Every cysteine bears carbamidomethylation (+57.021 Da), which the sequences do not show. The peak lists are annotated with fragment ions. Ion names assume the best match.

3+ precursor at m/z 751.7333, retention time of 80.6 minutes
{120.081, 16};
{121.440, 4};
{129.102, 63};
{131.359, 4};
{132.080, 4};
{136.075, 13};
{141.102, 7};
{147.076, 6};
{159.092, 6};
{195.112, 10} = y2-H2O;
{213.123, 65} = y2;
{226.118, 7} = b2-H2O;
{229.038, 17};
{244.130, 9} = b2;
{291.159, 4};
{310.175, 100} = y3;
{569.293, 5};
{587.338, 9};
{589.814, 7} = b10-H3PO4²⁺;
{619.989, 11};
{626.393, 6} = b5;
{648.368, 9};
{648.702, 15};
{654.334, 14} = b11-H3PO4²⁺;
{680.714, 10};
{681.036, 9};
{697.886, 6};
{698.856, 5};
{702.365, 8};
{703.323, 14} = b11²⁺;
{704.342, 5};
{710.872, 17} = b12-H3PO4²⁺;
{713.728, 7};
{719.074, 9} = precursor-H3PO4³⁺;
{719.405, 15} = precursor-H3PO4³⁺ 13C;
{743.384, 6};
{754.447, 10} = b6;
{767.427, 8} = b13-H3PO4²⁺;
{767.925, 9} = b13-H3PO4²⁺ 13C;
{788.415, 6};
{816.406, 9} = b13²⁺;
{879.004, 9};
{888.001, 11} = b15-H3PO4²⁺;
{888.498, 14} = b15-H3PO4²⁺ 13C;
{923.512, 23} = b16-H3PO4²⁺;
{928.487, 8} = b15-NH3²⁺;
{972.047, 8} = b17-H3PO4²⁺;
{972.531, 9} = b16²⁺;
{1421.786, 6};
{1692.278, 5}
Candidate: KDIIRQPS(ph)EEEIIKLAPPP
Certainty: 90%
Chemical formula: C98H166N25O33P
Calculated monoisotopic mass: 2252.1818 Da
Protein's organism: Homo sapiens

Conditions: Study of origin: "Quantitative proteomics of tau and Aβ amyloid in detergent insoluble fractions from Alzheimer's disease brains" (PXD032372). Species sampled: Homo sapiens. Recorded for this sample: material: frontal cortex; clinical group: Alzheimer's disease. Protease for the digest: Lys-N. Acquisition: HCD on Orbitrap Eclipse.